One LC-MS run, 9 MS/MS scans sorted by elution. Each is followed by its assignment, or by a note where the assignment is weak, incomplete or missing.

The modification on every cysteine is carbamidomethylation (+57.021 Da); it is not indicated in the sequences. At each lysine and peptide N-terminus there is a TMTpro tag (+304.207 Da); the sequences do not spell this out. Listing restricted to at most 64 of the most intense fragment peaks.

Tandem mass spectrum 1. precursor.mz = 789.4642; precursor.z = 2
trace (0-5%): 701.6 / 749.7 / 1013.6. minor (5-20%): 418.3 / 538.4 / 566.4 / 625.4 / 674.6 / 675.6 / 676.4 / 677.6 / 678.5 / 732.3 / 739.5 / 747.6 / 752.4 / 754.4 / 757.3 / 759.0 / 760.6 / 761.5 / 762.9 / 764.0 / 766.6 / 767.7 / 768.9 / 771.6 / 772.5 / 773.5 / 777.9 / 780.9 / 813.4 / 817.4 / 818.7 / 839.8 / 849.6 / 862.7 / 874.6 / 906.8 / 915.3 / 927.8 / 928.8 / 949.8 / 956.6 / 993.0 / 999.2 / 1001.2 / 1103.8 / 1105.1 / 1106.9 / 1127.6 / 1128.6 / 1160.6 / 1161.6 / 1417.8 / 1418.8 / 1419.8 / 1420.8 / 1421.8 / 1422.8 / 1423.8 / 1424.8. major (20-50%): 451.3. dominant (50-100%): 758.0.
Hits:
1) LGFGSFVDK (prob. 70%)
2) IGFGSFVDK (prob. 15%)
3) none of these (prob. 15%)
These differ only by I and L, which have the same mass.
Interpreted peaks, assuming the first:
b(1): 418.3
y(1): 451.3
y(2): 566.4
b(5): 766.6
y(6): 956.6
y(7): 1103.8
b(8): 1127.6
y(8): 1160.6
y(8) 13C: 1161.6

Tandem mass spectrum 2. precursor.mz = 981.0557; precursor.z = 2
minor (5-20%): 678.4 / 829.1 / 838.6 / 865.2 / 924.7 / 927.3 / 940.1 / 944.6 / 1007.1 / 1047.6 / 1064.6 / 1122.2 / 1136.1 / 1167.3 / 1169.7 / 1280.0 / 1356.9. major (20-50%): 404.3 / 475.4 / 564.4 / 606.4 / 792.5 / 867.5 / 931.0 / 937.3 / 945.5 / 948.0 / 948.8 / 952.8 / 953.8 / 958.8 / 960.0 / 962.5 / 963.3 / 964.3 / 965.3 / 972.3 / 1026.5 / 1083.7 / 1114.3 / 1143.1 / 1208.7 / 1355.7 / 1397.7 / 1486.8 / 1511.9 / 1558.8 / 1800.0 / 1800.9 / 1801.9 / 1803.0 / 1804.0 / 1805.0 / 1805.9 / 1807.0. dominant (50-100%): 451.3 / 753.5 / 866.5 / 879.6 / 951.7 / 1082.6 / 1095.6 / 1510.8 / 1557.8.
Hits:
1) VAMFLTDSNNIK (prob. 99%)
Calculated mass: 1960.0949 Da
Bond coverage: 10 of 11
Interpreted peaks:
b(1): 404.3
y(1): 451.3
b(2): 475.4
y(2): 564.4
b(3): 606.4
y(3): 678.4
b(4): 753.5
y(4): 792.5
a(5): 838.6
b(5): 866.5
b(5) 13C: 867.5
y(5): 879.6
parent-H2O++: 972.3
b(7)-H2O: 1064.6
b(7): 1082.6
b(7) 13C: 1083.7
y(7): 1095.6
b(8): 1169.7
y(8): 1208.7
y(9): 1355.7
y(9) 13C: 1356.9
b(10): 1397.7
y(10): 1486.8
b(11): 1510.8
b(11) 13C: 1511.9
y(11): 1557.8
y(11) 13C: 1558.8

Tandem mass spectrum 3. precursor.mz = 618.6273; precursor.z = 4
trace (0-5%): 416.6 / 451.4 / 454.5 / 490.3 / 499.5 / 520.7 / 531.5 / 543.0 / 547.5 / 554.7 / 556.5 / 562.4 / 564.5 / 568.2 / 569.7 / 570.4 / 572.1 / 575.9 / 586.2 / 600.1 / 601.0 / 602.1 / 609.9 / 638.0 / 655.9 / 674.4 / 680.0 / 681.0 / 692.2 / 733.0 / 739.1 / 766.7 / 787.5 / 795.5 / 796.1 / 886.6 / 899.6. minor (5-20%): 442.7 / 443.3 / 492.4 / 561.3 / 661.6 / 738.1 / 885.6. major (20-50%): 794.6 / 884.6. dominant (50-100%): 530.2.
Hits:
1) KEGGLGPLNIPLLADVTR (prob. 99%)
Calculated mass: 2470.4768 Da
Bond coverage: 6 of 17
Interpreted peaks:
y(8)++: 442.7
y(4): 490.3
y(5): 561.3
b(6)++: 575.9
y(12)++: 661.6
y(6): 674.4
b(9)++: 738.1
b(10)++: 794.6
y(8): 884.6
y(8) 13C: 885.6

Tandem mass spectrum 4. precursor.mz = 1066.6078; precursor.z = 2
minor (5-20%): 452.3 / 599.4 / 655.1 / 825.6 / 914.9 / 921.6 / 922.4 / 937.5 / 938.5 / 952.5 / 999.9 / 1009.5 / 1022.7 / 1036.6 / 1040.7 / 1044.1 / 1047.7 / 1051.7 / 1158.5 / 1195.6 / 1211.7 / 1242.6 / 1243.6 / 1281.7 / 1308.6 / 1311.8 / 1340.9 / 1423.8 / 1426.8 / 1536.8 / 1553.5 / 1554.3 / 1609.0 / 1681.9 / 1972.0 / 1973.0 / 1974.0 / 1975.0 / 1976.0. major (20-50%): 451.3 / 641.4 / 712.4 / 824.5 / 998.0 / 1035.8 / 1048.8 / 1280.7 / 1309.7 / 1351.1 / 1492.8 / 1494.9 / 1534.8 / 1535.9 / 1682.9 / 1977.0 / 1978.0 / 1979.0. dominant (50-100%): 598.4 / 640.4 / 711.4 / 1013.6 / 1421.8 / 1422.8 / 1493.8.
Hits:
1) GYDAPLCNLLLFK (prob. 99%)
Calculated mass: 2131.1997 Da
Bond coverage: 7 of 12
Interpreted peaks:
y(1): 451.3
y(1) 13C: 452.3
y(2): 598.4
y(2) 13C: 599.4
b(3): 640.4
b(3) 13C: 641.4
y(3) or b(4): 711.4
y(4): 824.5
y(4) 13C: 825.6
b(6): 921.6
b(6) 13C: 922.4
y(5): 937.5
y(6): 1051.7
b(8): 1195.6
y(7): 1211.7
b(9): 1308.6
y(9) or b(10): 1421.8
y(10): 1492.8
b(11): 1534.8
b(12): 1681.9

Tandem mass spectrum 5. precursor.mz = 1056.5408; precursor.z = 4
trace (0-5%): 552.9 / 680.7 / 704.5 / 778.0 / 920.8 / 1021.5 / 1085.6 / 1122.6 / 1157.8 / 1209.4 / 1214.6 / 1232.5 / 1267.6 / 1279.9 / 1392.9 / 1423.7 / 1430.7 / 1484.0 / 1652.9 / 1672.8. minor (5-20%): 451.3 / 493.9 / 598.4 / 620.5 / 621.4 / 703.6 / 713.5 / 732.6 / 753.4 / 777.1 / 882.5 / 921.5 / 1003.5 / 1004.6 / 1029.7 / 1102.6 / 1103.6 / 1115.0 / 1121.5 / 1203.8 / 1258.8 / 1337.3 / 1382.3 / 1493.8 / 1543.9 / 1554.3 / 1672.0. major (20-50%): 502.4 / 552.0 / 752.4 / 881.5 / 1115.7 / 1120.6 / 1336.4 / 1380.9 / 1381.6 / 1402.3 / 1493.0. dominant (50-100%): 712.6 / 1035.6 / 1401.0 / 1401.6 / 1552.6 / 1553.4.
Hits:
1) IGYNPATVPFVPISGWHGDNMLEPSPNM(+15.99)PWFK (prob. 90%)
Calculated mass: 4222.1306 Da
Bond coverage: 12 of 31
Interpreted peaks:
y(1): 451.3
y(2): 598.4
y(7)++ or b(3)-H2O: 620.5
y(9)++: 712.6
b(4): 752.4
b(4) 13C: 753.4
y(10)++: 777.1
y(4): 881.5
y(4) 13C: 882.5
b(7)-H2O: 1003.5
b(7): 1021.5
y(24)+++: 1035.6
b(8)-H2O: 1102.6
b(8): 1120.6
b(8) 13C: 1121.5
y(17)++: 1203.8
b(21)++: 1279.9
b(22)++: 1336.4
y(21)++: 1380.9
b(23)++: 1401.0
y(9): 1423.7
b(25)++: 1493.0
b(12)-NH3 or y(24)-NH3++: 1543.9
y(10) or y(24)++: 1552.6
b(28)++: 1672.0

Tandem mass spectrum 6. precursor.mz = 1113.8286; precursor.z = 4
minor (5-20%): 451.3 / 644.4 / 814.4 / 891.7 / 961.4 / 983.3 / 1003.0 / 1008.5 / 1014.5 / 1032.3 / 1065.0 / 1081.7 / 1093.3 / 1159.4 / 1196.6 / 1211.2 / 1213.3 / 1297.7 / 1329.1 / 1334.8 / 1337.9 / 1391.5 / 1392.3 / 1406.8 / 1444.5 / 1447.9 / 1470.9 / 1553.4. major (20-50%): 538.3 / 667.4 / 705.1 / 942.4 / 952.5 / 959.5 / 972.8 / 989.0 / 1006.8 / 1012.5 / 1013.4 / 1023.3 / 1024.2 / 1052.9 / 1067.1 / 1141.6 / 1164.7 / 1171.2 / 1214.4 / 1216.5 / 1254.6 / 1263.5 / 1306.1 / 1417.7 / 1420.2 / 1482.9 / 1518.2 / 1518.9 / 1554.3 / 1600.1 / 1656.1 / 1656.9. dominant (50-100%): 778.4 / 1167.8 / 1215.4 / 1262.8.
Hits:
1) KSPLTICFPEYTGPNTYEDAAAYIQAQFESK (prob. 99%)
Calculated mass: 4451.2817 Da
Bond coverage: 12 of 30
Interpreted peaks:
y(1): 451.3
y(2): 538.3
y(3): 667.4
b(7)++: 705.1
b(8)++: 778.4
y(4): 814.4
b(10)++: 891.7
y(5): 942.4
y(7): 1141.6
y(8) or y(20)++: 1254.6
y(9): 1417.7
b(21)++: 1482.9
b(22)++: 1518.2
b(23)++: 1600.1
b(24)++: 1656.1

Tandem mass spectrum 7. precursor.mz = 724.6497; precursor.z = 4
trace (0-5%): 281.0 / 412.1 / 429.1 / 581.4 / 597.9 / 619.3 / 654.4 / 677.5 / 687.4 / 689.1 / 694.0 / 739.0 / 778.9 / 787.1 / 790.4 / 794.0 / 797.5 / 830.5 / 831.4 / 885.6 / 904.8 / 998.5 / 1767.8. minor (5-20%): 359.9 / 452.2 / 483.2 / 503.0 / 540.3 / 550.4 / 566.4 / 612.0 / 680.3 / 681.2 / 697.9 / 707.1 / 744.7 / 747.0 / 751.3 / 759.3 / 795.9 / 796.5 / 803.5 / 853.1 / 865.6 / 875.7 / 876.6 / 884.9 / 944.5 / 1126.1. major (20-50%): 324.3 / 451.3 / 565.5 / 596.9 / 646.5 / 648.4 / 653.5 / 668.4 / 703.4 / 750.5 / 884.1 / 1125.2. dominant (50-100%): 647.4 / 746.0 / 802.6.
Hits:
1) DGTVLCELINALYPEGQAPVK (prob. 99%)
Calculated mass: 2894.5709 Da
Bond coverage: 11 of 20
Interpreted peaks:
y(3)++: 324.3
y(4)++: 359.9
y(1): 451.3
y(8)++: 565.5
b(8)++: 596.9
y(3): 647.4
y(3) 13C: 648.4
b(9)++: 653.5
b(4): 677.5
y(10)++: 703.4
y(11)++: 739.0
b(11)++: 746.0
y(12)-H2O++: 787.1
b(5): 790.4
y(12)++: 795.9
b(12)++: 802.6
b(13)++: 884.1
y(6)-H2O: 885.6
b(18)++: 1125.2

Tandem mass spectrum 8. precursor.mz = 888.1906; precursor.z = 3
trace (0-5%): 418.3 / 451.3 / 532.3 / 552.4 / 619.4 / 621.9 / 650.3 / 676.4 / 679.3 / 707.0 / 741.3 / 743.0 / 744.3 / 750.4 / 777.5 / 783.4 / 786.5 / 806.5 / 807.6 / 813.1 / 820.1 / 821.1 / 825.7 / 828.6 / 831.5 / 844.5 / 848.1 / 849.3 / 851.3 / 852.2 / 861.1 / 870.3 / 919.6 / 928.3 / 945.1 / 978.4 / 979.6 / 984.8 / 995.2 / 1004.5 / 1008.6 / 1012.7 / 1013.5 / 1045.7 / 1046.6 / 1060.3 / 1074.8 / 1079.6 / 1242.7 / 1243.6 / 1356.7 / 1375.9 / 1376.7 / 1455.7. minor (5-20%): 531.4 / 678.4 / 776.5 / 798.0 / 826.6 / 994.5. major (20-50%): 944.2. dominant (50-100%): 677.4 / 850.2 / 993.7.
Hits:
1) ILPPGLLAYLESSDLVPEK (prob. 99%)
Calculated mass: 2661.5490 Da
Bond coverage: 7 of 18
Interpreted peaks:
y(1): 451.3
b(2): 531.4
b(2) 13C: 532.3
b(9)++: 621.9
y(3): 677.4
y(3) 13C: 678.4
b(11)++: 743.0
y(4): 776.5
b(12)++: 786.5
b(13)-H2O++: 821.1
b(15)++: 944.2
b(16)-H2O++: 984.8
b(16)++: 993.7

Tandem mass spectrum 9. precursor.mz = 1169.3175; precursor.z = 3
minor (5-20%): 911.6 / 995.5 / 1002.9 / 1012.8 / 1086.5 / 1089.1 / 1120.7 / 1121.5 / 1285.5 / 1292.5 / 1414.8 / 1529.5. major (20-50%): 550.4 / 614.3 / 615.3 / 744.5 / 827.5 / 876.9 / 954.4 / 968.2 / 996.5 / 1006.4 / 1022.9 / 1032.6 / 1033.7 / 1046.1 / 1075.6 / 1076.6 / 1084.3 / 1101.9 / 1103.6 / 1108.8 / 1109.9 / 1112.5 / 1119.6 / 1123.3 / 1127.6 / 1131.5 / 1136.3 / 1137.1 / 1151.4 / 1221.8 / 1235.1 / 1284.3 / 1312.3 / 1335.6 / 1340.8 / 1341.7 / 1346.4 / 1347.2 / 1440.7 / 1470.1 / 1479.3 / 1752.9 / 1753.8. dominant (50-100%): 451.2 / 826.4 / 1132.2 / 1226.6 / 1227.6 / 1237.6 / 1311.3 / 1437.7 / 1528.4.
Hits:
1) NVLIFDLGGGTFDVSILTIDDGIFEVK (prob. 90%)
Calculated mass: 3504.9253 Da
Bond coverage: 14 of 26
Interpreted peaks:
y(1): 451.2
y(2): 550.4
b(3)-NH3 or y(8)++: 614.3
b(4): 744.5
y(4): 826.4
b(14)++: 876.9
b(15)-H2O++: 911.6
b(16)-H2O++: 968.2
y(6): 996.5
b(6): 1006.4
b(17)++: 1033.7
b(18)++: 1084.3
y(17)++: 1108.8
b(7): 1119.6
b(7) 13C: 1120.7
y(18)++: 1137.1
y(8): 1226.6
y(8) 13C: 1227.6
b(22)++: 1284.3
b(23)++: 1340.8
y(10): 1440.7
b(25)++: 1479.3
b(26)++: 1528.4
b(14): 1752.9
y(13): 1753.8

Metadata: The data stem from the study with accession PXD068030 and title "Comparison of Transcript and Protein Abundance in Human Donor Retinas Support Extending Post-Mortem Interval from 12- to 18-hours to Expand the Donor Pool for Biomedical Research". The sample originates from Homo sapiens. The protein sample was treated with trypsin for digestion. The instrument was Orbitrap Eclipse, and the fragmentation method was CID. Expect fragment mass errors of up to 0.5 m/z.